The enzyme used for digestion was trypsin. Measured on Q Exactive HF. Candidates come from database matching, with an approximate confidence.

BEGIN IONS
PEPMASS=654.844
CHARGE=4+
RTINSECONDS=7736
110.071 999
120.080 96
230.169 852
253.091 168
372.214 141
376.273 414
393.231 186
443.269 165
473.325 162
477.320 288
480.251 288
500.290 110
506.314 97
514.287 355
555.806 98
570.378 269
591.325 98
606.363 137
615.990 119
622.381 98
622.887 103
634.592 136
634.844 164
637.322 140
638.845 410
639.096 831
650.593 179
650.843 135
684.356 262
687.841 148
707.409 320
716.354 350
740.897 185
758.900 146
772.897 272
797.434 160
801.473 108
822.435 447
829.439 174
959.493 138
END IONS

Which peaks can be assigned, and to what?
y1 +K[+229.1629]	376.273
y2 +T	477.320
y3 +E	606.363
y4 +T	707.409
y5 +D	822.435
y6 +H	959.493
y6 2+	480.251
b4 2+	372.214
b7 2+ +AVN	514.287
b10 2+ +M[+15.9949]AE	687.841
b11 2+ +G	716.354
b12 2+ +I	772.897
b13 2+ +I	829.439
b15 3+ +HD	637.322
b5-NH3	797.434
parent-CH4SO 4+	638.845
parent-NH3 4+	650.593
internal HD	253.091
immonium H	110.071
tag ion	230.169
parent-CH4SO 4+ isotope	639.096
parent-NH3 4+ isotope	650.843

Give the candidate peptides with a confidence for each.
* [+229.1629]-ERVEAVNM[+15.9949]AEGIIHDTETK[+229.1629] [99%]

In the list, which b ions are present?
b4, b7, b10, b11, b12, b13 and b15.

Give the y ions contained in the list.
y1, y2, y3, y4, y5 and y6.

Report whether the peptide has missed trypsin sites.
Number missed: 1, directly after R2.